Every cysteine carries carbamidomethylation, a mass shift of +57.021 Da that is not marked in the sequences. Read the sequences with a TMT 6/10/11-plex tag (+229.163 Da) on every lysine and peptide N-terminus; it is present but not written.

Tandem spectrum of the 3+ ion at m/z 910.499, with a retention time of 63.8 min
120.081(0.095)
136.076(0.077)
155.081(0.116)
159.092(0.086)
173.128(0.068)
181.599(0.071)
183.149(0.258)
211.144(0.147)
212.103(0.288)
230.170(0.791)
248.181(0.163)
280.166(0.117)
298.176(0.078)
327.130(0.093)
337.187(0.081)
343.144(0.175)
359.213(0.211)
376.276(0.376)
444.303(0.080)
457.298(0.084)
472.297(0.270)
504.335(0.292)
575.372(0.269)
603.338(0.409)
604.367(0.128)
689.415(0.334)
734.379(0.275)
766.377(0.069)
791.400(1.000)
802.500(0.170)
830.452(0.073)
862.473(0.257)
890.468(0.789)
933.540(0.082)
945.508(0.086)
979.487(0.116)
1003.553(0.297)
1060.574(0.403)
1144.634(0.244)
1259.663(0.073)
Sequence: ELMMGVLGPLSIDPNMLNAQK
Chance of being right: 99%
Elemental formula: C114[13C]8H207N27[15N]2O34S3; Theoretical neutral mass: 2728.4731 Da; Share of listed intensity explained: 87%; Bond coverage: 16 of 20
Peak labels: 155.081: int GP, 183.149: int PL-28, 211.144: int PL, 212.103: int PN, 230.170: whole tag, 280.166: int PLS-18, 298.176: int PLS, 327.130: int DPN, 343.144: int PNM, 359.213: b1, 376.276: y1, 444.303: a2, 472.297: b2, 504.335: y2, 575.372: y3, 603.338: b3, 689.415: y4, 734.379: b4, 791.400: b5, 802.500: y5, 862.473: a6, 890.468: b6, 933.540: y6, 1003.553: b7, 1060.574: b8, 1144.634: y8, 1259.663: y9

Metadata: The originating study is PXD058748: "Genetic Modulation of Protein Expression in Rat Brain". The sample was sourced from Rattus norvegicus. Sample conditions: material: whole brain. Proteins were proteolysed with trypsin. The measurements used Orbitrap Fusion as the mass spectrometer and HCD for fragmentation.